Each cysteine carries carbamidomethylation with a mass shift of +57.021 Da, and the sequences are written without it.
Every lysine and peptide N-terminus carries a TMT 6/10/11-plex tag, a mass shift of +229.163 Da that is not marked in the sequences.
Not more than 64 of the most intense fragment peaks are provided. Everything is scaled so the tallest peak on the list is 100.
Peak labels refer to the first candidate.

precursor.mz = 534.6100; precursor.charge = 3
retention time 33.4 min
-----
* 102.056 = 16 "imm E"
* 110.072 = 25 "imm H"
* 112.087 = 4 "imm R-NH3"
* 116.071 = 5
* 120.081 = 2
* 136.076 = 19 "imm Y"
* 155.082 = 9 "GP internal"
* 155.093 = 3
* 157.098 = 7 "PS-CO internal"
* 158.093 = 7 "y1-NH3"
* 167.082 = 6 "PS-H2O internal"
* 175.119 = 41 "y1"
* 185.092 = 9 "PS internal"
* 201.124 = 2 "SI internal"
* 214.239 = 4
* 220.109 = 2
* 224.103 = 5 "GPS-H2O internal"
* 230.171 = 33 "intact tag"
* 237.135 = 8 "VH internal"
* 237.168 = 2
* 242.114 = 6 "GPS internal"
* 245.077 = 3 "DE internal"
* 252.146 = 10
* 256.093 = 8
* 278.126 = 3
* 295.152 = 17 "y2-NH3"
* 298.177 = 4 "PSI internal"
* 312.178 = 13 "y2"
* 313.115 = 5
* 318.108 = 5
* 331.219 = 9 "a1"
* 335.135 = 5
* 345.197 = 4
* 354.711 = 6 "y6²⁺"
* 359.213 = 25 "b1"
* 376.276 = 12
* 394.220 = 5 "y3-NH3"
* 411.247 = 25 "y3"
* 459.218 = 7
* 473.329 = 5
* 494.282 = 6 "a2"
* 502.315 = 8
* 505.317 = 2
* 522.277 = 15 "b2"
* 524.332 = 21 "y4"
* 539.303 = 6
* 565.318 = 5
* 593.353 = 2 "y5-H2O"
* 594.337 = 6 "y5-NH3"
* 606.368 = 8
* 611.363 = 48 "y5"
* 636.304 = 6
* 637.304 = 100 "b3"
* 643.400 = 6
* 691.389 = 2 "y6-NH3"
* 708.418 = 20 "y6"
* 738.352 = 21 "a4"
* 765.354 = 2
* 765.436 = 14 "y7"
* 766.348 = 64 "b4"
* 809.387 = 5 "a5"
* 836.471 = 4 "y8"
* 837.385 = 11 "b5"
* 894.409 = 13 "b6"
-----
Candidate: EYDEAGPSIVHR (99%)
Molecular formula: C67[13C]4H109N18[15N]O23; Theoretical neutral mass: 1600.8048 Da; Precursor mass error: +2.1 ppm; Explained intensity: 84%; Backbone bonds with an ion: 11 of 11; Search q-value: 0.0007; Measured neutral mass: 1600.808 Da; Order taken from the database: none

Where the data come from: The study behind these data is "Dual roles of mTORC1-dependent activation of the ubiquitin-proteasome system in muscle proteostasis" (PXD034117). In terms of species, the sample is from Mus musculus. Sample details: material: skeletal muscle. The digestion used trypsin. MS/MS acquired on Q Exactive HF.